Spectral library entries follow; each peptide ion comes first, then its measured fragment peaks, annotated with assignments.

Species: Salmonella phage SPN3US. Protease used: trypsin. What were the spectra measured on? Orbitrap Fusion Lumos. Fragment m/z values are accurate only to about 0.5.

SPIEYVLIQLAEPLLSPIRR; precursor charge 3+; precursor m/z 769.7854
136.2   8;
152.2   5;
157.1   26 a(2) or y(1)-H2O;
175.2   9 y(1);
183.2   16;
185.2   33 b(2);
186.2   7;
187.2   4;
199.1   4;
201.2   4;
211.2   9;
214.1   5;
215.2   6;
242.1   4;
243.1   11;
244.2   6;
280.2   7 b(3)-H2O;
298.1   20 b(3);
326.2   4;
340.1   11;
355.2   5;
376.2   5;
391.8   4;
399.3   9 a(4);
406.1   5;
427.1   26 b(4);
476.3   11 y(8)++;
477.0   6;
541.1   8;
546.5   4;
562.3   7 a(5);
563.3   4;
572.3   6;
573.3   4;
576.5   13 y(10)++;
590.3   13 b(5);
600.3   4;
611.4   4 y(5)-NH3;
633.3   10 y(11)++;
661.4   5;
672.4   4;
688.3   11 y(12)-NH3++ or y(12)-H2O++;
689.3   10;
690.4   6;
697.1   18 y(12)++;
698.1   5;
741.2   7;
753.6   40 y(13)++;
754.4   8;
810.2   86 y(14)++;
845.1   4;
859.8   62 y(15)++;
934.6   5 y(8)-NH3;
940.7   7;
941.5   79 y(16)++;
942.3   6;
951.5   10 y(8);
957.6   7;
997.0   7;
1005.8   100 y(17)++;
1006.5   14;
1061.9   10 y(18)++;
1062.6   27;
1063.4   5
Confidence: firm

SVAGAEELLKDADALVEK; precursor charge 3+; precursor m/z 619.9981
110.2   9;
120.1   52;
129.1   17;
130.2   8;
136.2   18;
143.1   7;
147.1   11 y(1);
159.1   100 a(2);
171.1   8;
173.3   8;
175.1   11;
183.3   9;
185.2   9;
187.2   44 b(2);
197.3   8;
199.2   7;
200.2   13;
201.2   11;
215.2   23;
216.1   11;
243.2   8;
258.2   14 b(3) or y(2)-H2O;
276.2   21 y(2);
296.1   13;
339.3   7;
347.2   15;
367.2   12;
375.2   10 y(3);
425.2   7;
434.3   7;
458.2   8;
462.3   13;
474.3   8;
487.3   7 a(6);
488.3   12 y(4);
507.2   7;
532.3   7;
556.3   17;
559.3   13 y(5);
563.2   8;
571.4   8;
575.4   8;
577.2   26;
578.3   10;
592.5   14;
593.3   7;
602.3   16;
603.2   11;
611.3   14;
641.5   9 b(13)-H2O++;
655.4   7;
690.3   14;
712.4   9;
744.3   8;
801.0   30 y(15)++;
805.4   10;
836.4   64 y(16)++;
837.0   19;
860.4   10 y(8);
892.4   26;
893.4   16;
963.4   15;
964.5   10;
988.5   13 y(9)
Confidence: firm